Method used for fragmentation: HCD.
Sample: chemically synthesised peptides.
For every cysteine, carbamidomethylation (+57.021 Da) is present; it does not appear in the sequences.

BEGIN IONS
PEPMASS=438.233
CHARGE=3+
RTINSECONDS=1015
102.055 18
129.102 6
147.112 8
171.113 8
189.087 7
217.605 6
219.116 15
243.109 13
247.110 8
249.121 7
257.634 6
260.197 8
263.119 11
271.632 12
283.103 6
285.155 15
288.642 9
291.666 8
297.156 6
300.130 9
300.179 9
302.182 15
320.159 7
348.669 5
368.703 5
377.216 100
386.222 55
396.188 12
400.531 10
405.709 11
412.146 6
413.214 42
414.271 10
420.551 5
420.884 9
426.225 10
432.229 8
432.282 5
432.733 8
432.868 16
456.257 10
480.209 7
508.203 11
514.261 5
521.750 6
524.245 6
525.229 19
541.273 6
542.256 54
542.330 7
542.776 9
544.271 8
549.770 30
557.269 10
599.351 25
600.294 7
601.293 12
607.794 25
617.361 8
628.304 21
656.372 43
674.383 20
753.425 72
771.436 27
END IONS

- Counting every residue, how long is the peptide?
  13 residues.

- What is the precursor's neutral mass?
  It is 1311.677 Da, since (m/z − 1.00728) × 3 gives that value.

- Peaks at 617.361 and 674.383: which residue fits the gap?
  gap=57.022; residue=glycine (G); residue mass=57.021

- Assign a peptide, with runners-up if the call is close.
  {"LGNQEPGGQTALK": "very high, 99%"}

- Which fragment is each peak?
    377.216 y8-H2O++
  753.425 y8-H2O
  386.222 y8++
  542.256 b5
  656.372 y7-H2O
  413.214 b4
  771.436 y8
  599.351 y6-H2O
  674.383 y7
  525.229 b5-NH3
  102.055 immonium E
  285.155 b3
  243.109 int NQ
  396.188 b4-NH3
  414.271 y4-H2O
  300.179 y6-H2O++
  300.130 int GNQ
  617.361 y6
  432.229 precursor-H2O+++
  147.112 y1
  260.197 y2
  171.113 b2
  542.330 y5-H2O
  129.102 y1-H2O
  524.245 b5-H2O
  432.282 y4
  514.261 a5

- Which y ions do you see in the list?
  y1, y2, y4, y6, y7 and y8.

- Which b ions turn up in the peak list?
  b2, b3, b4 and b5.

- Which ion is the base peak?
  For m/z 377.216, the assignment is y8-H2O++: the last 8 residues (PGGQTALK), charge 2+ after loss of water.

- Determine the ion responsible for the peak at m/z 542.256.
  What appears at m/z 542.256 is b5, namely the first 5 residues (LGNQE), charge 1+.